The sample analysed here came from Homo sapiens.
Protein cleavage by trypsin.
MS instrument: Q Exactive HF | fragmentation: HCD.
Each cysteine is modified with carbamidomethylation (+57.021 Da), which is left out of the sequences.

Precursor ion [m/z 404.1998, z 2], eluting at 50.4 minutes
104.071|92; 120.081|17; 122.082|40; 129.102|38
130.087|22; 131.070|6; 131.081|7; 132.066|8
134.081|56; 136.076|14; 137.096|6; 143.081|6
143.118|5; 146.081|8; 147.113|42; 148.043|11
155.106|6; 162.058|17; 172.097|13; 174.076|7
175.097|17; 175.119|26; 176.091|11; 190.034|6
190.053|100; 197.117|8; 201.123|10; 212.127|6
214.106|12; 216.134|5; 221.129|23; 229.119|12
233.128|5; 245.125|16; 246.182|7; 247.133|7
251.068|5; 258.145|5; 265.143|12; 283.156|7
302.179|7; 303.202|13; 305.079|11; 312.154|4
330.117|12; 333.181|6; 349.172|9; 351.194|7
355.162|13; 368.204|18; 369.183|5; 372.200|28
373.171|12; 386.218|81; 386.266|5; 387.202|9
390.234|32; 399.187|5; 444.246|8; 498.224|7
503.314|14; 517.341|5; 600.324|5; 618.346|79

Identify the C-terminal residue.
Lysine, i.e. K.

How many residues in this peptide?
The peptide has 7 residues.

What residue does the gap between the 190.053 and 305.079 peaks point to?
A gap of 115.026 fits aspartate (D), residue mass 115.027.

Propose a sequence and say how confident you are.
[Acetyl]-M[Oxidation]DLSGVK
Posterior probability: 95%

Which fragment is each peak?
129.102 → y1-H2O
130.087 → y1-NH3
147.113 → y1
162.058 → a1
190.053 → b1
246.182 → y2
258.145 → internal LSG
303.202 → y3
305.079 → b2
372.200 → parent-CH4SO²⁺
373.171 → internal DLSG
390.234 → y4
503.314 → y5
618.346 → y6

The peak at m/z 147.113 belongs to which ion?
The ion y1 gives the peak at m/z 147.113; it corresponds to the last residue (K), charge 1+.

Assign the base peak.
m/z 190.053 is labelled b1, which refers to the first residue (M), charge 1+.

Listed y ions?
y1, y2, y3, y4, y5 and y6.

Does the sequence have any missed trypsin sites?
The peptide contains none.